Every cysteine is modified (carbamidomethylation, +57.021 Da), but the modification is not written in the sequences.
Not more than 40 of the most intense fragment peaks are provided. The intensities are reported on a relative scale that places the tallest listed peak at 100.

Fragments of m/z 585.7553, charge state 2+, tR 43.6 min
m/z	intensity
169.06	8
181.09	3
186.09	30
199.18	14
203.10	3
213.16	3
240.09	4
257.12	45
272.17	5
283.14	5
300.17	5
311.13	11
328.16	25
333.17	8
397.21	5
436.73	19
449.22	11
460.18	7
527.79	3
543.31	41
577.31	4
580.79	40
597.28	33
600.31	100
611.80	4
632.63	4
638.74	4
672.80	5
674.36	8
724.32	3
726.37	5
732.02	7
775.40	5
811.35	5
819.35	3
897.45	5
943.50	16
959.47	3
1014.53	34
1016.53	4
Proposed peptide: EMVSGFDEEK (low)
Neutral mass: 1169.496 Da
Fragment ions:
169.06	8	?
181.09	3	?
186.09	30	?
199.18	14	?
203.10	3	?
213.16	3	?
240.09	4	?
257.12	45	?
272.17	5	?
283.14	5	?
300.17	5	?
311.13	11	?
328.16	25	?
333.17	8	?
397.21	5	?
436.73	19	?
449.22	11	?
460.18	7	?
527.79	3	?
543.31	41	?
577.31	4	?
580.79	40	?
597.28	33	?
600.31	100	?
611.80	4	?
632.63	4	?
638.74	4	?
672.80	5	?
674.36	8	?
724.32	3	y6+
726.37	5	?
732.02	7	?
775.40	5	?
811.35	5	y7+
819.35	3	?
897.45	5	?
943.50	16	?
959.47	3	?
1014.53	34	?
1016.53	4	?

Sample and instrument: The origin of the sample is Cuniculiplasma divulgatum. The study asks how the acidophilic archaeon Cuniculiplasma divulgatum responds to a short cold shock. Triplicate exponential cultures grown at 37 °C were split; one half was placed at 0 °C for 3 h while the other half stayed at 37 °C, and intracellular proteomes were compared by label-free quantification. Sample details: strain: S5 (JCM 30642T); material: cells; medium: modified DSMZ medium 88. Enzyme used for proteolysis: trypsin.